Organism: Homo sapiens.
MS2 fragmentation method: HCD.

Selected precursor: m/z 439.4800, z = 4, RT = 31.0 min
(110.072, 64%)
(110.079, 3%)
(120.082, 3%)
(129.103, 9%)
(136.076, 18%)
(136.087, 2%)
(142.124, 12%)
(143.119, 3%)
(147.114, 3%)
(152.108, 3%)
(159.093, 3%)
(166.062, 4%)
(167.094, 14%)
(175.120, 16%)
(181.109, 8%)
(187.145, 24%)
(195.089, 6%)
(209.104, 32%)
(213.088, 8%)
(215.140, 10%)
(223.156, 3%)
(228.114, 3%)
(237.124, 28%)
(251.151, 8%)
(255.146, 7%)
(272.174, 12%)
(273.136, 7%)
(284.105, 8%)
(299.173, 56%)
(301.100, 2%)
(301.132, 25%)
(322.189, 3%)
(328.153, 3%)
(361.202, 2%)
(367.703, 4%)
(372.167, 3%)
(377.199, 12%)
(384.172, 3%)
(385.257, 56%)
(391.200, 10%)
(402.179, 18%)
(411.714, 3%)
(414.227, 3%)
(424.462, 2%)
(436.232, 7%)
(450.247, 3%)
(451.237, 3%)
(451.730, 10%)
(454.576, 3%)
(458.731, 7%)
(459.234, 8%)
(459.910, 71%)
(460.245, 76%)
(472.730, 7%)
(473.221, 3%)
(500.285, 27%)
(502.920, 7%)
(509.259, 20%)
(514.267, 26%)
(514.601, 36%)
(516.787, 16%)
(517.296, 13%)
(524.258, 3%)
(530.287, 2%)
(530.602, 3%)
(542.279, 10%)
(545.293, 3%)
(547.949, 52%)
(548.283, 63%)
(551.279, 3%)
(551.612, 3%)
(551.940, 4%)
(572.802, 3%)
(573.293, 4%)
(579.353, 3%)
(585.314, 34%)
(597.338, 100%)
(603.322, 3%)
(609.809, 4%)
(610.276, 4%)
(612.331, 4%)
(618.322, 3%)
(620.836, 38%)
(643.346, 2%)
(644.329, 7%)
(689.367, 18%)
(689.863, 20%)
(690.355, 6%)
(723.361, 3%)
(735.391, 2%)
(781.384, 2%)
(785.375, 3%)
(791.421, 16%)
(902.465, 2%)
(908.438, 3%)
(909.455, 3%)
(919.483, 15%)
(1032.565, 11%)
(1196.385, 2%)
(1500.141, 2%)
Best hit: ITYHAHLQGHPDLPR
Confidence: 90%
Also possible: none in contention
Mods: none | Molecular formula: C79H119N25O21 | Species: Homo sapiens | Neutral mass: 1753.891 Da | Order not fixed by the main ion series: none
Peak labels:
  175.120 y1
  272.174 y2
  385.257 y3
  500.285 y4
  597.338 y5
  299.173 y5(2+)
  367.703 y6(2+)
  791.421 y7
  919.483 y8
  460.245 y8(2+)
  1032.565 y9
  516.787 y9(2+)
  585.314 y10(2+)
  620.836 y11(2+)
  414.227 y11(3+)
  689.367 y12(2+)
  459.910 y12(3+)
  514.267 y13(3+)
  547.949 y14(3+)
  215.140 b2
  723.361 b6
  255.146 y2-NH3
  451.237 y8-H2O(2+)
  451.730 y8-NH3(2+)
  187.145 a2
  167.094 internal GH-CO
  181.109 internal HA-CO
  195.089 internal GH
  209.104 internal HA
  213.088 internal PD
  223.156 internal HL-CO
  251.151 internal HL
  273.136 internal YH-CO
  301.132 internal YH
  322.189 internal AHL
  372.167 internal YHA
  384.172 internal TYH-H2O
  402.179 internal TYH
  436.232 internal HLQG
  450.247 internal AHLQ
  110.072 imm H
  136.076 imm Y
  514.601 y13(3+) 13C
  548.283 y14(3+) 13C
  689.863 y12(2+) 13C